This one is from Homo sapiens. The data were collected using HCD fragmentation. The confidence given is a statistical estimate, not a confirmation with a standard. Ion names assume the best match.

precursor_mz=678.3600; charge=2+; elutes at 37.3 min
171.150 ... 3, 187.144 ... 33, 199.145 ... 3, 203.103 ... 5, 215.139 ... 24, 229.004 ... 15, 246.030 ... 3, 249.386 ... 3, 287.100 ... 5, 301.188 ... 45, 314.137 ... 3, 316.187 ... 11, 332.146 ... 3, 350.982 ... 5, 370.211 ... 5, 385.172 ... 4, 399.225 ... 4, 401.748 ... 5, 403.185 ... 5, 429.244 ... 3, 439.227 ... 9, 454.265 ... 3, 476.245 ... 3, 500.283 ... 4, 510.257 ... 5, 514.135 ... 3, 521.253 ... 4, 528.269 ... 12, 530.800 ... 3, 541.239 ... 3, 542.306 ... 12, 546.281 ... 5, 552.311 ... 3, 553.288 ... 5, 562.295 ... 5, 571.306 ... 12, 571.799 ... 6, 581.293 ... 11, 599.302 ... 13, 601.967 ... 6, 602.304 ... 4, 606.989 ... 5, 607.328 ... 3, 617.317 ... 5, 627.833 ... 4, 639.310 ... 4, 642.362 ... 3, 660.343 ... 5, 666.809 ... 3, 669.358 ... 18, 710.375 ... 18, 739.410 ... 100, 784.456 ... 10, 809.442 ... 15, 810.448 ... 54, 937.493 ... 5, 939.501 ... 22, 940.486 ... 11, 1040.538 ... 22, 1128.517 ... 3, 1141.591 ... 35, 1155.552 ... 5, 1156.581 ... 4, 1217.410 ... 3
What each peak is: 301.188 y3, 429.244 y4, 500.283 y5, 642.362 y7, 739.410 y8, 370.211 y8²⁺, 810.448 y9, 939.501 y10, 1040.538 y11, 1141.591 y12, 571.306 y12²⁺, 627.833 y13²⁺, 215.139 b2, 316.187 b3, 546.281 b5, 617.317 b6, 562.295 y12-H2O²⁺, 399.225 b4-H2O, 528.269 b5-H2O, 599.302 b6-H2O, 187.144 a2, 669.358 parent-H2O²⁺, 203.103 int. TT, 314.137 int. TTE-H2O, 332.146 int. TTE, 403.185 int. TTEA
Rank 1: TLTTEAPAAAQPGK
Posterior probability: 0.99
Alternative assignments: none found
Modifications: none
Calculated mass: 1354.7092 Da
Explained intensity: 68%
Measured neutral mass: 1354.705 Da